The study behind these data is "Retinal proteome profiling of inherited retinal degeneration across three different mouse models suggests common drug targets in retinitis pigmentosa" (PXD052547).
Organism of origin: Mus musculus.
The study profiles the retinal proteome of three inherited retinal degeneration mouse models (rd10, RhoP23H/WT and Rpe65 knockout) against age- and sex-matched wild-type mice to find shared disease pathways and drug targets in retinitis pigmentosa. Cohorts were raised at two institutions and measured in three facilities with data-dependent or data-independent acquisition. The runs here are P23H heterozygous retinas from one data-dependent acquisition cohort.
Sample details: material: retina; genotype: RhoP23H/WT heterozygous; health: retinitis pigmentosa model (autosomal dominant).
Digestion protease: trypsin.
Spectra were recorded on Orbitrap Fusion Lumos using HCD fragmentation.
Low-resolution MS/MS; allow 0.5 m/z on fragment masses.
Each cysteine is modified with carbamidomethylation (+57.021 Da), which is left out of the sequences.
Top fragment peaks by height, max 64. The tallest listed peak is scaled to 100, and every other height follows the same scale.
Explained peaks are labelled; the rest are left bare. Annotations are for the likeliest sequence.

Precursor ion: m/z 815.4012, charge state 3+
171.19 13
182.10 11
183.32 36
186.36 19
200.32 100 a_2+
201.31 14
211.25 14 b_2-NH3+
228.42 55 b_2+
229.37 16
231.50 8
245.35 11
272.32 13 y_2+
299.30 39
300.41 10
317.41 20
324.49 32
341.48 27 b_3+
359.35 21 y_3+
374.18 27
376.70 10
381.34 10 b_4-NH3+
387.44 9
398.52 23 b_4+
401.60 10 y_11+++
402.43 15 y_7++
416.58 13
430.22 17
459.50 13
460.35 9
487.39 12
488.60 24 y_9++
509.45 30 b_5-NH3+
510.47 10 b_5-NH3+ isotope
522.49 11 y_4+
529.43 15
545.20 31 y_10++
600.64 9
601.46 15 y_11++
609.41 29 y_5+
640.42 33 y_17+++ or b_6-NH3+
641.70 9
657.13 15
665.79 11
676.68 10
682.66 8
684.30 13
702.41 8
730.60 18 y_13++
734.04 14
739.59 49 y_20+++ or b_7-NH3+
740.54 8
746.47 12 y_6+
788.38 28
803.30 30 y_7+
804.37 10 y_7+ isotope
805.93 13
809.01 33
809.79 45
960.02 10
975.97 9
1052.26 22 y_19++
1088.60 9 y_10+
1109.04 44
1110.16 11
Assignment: QVLGQMVIDEELLGDGHSYSPR selected as M+1 - 30%; or QVLGQ[Deamidated]MVIDEELLGDGHSYSPR - 25%; or none of these - 45%
The extra dalton could be deamidation or an isotope peak.
Measured neutral mass: 2443.182 Da (M+1 peak)